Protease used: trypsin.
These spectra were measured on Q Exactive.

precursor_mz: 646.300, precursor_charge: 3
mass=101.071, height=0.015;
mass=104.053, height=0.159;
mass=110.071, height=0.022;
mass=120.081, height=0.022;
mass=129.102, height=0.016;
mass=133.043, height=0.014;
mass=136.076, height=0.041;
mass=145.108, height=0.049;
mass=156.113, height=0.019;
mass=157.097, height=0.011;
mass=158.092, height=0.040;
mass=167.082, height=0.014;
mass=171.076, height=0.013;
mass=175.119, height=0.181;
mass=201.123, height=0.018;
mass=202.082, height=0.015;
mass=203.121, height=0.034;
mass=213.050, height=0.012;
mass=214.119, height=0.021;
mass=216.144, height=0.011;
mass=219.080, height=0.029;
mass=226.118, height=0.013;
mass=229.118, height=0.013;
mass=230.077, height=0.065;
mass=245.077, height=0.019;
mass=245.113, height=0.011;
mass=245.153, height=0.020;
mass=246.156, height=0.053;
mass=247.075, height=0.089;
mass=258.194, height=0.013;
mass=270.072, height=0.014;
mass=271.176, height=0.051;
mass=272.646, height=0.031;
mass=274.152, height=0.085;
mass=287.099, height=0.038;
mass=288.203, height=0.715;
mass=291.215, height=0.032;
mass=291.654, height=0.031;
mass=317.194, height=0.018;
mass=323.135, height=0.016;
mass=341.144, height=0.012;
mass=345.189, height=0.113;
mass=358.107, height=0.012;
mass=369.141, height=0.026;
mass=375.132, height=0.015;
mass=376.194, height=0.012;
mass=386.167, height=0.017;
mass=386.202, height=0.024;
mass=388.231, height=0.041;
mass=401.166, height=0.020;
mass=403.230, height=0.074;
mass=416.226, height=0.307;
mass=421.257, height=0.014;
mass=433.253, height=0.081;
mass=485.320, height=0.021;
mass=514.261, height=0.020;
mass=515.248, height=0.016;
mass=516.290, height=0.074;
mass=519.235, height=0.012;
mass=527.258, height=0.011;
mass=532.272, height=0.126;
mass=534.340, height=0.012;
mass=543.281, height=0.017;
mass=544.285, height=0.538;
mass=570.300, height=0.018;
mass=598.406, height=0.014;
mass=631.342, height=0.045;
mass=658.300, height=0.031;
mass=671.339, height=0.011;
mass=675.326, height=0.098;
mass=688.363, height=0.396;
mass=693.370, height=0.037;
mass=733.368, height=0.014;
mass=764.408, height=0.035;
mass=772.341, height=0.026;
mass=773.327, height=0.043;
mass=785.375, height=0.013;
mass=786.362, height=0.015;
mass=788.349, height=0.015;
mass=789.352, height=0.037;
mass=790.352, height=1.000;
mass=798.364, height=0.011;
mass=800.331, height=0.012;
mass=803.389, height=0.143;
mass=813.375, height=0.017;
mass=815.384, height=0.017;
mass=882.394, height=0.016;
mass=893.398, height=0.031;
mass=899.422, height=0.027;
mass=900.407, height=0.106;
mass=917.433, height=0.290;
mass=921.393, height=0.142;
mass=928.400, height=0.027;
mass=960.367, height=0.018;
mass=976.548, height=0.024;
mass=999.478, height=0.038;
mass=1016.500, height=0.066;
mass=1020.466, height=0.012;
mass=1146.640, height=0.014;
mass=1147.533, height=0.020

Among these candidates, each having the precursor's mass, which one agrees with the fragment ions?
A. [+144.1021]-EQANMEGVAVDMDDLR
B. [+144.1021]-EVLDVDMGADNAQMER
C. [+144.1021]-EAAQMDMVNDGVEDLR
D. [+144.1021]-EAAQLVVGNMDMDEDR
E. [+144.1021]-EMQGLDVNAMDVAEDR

C fits best. Matching the b and y ions to the spectrum gives 4 for A, 2 for B, 18 for C, 5 for D and 2 for E.

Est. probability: 0.99
Fragment annotation: 790.352 b6 | 288.203 y2 | 544.285 b4 | 688.363 y6 | 416.226 b3 | 917.433 y8 | 175.119 y1 | 104.053 M immonium | 803.389 y7 | 921.393 b7 | 532.272 y4 | 345.189 b2 | 900.407 y8-NH3 | 675.326 b5 | 247.075 internal MD | 274.152 b1 | 516.290 a4 | 403.230 y3 | 1016.500 y9 | 230.077 internal ND | 246.156 a1 | 271.176 y2-NH3 | 145.108 intact tag | 631.342 y5 | 773.327 b6-NH3 | 388.231 a3 | 158.092 y1-NH3 | 287.099 internal NDG | 999.478 y9-NH3 | 658.300 b5-NH3 | 893.398 a7 | 219.080 internal MD-CO | 899.422 y8-H2O | 772.341 b6-H2O | 386.202 y3-NH3 | 214.119 internal VN | 514.261 y4-H2O | 401.166 internal DGVE | 1147.533 y10 | 245.077 internal ED | 201.123 internal VE-CO | 317.194 a2 | 386.167 internal VNDG | 515.248 y4-NH3 | 129.102 internal GV-CO | 786.362 y7-NH3 | 788.349 y14-NH3 2+ | 375.132 internal QMD | 202.082 internal ND-CO | 101.071 Q immonium | 785.375 y7-H2O | 229.118 internal VE | 1020.466 b8 | 671.339 y6-NH3 | 527.258 b4-NH3 | 157.097 internal GV